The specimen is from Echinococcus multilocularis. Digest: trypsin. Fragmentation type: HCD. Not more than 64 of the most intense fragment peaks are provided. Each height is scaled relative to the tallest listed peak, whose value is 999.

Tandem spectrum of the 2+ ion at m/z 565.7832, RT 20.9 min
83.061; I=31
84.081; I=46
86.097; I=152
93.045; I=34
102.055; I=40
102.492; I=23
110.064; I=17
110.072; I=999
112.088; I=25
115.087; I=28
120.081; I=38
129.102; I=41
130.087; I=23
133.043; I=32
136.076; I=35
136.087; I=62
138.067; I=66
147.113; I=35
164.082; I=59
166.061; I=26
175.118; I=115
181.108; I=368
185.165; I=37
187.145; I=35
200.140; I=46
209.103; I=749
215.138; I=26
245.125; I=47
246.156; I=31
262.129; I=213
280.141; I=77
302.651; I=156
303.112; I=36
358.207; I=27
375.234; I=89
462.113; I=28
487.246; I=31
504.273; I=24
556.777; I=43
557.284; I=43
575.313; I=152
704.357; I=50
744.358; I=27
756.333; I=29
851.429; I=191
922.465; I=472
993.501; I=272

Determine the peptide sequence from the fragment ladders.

The precursor's neutral mass is 1129.552 Da, given m/z 565.7832 and charge 2+.

y series read C-terminus first; origin at water plus a proton (19.018):
y1 175.118: +156.100 = R
y3 375.234: +200.116 = a gap, perhaps L/I + S, or T + V
y4 504.273: +129.039 = E
y5 575.313: +71.040 = A
y6 704.357: +129.044 = E
y7 851.429: +147.072 = F
y8 922.465: +71.036 = A
y9 993.501: +71.036 = A
From the final y ion to the full peptide (MH+): 137.06 = H

From a start of one proton (1.007), the b ions read from the N-terminal end:
b2 209.103: +208.096 = a gap, perhaps A + H
b3 280.141: +71.038 = A
b? 756.333: +476.192 = an unassigned stretch
What is left from the last b ion to MH+ less water: 356.22 = an unassigned stretch

Together the steps give HAAFEAE[200.116 Da]R, with each open stretch written as its mass.

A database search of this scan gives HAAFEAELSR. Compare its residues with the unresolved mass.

- LS: calculated 200.116, observed 200.116
Calculated mass 1129.552 Da; observed 1129.552 Da.

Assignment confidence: 99%
Fragment matches:
110.072  imm. H
209.103  b2
922.465  y8
181.108  a2
993.501  y9
262.129  b3-H2O
851.429  y7
86.097  imm. L/I
575.313  y5
175.118  y1
375.234  y3
280.141  b3
704.357  y6
245.125  y2-NH3
556.777  prec-H2O 2+
102.055  imm. E
120.081  imm. F
487.246  y4-NH3
756.333  b7
358.207  y3-NH3
112.088  imm. R-NH3
504.273  y4